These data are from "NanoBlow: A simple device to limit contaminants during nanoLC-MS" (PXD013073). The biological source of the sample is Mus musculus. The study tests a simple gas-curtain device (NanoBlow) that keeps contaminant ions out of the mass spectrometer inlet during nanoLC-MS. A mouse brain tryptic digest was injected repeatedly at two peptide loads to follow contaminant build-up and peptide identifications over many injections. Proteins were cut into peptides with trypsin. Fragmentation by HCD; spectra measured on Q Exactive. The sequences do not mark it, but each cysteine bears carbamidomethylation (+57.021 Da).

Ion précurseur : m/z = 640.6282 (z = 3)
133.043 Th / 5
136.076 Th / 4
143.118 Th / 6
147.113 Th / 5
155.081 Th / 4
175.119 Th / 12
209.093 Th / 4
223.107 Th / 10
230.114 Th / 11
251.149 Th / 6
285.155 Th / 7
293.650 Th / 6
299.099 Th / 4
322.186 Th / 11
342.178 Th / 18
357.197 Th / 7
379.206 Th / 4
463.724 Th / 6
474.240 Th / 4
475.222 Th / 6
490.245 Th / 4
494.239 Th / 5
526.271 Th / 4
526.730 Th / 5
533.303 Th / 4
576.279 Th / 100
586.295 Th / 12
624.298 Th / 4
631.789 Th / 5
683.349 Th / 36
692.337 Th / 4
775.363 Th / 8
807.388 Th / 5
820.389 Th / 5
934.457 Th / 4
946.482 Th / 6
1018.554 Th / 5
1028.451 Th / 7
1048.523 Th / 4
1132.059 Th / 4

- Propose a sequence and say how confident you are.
  LHQDPTQECQPPAAGDR
Confidence: 99%

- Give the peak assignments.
  imm(C(cam)) at 133.043, y1 at 175.119, b2 at 251.149, y6++ at 293.650, y7++ at 342.178, b3 at 379.206, b8++ at 475.222, b4 at 494.239, y6 at 586.295, y7 at 683.349, b6 at 692.337, b7 at 820.389

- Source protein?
  TBC1 domain family member 9B (Tbc1d9b, Q5SVR0), residues 1102 to 1118.

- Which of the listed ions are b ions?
  b2, b3, b4, b6, b7 and b8.

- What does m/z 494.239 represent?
  m/z 494.239 is due to b4, that is, the first 4 residues (LHQD), charge 1+.

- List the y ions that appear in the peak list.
  y1, y6 and y7.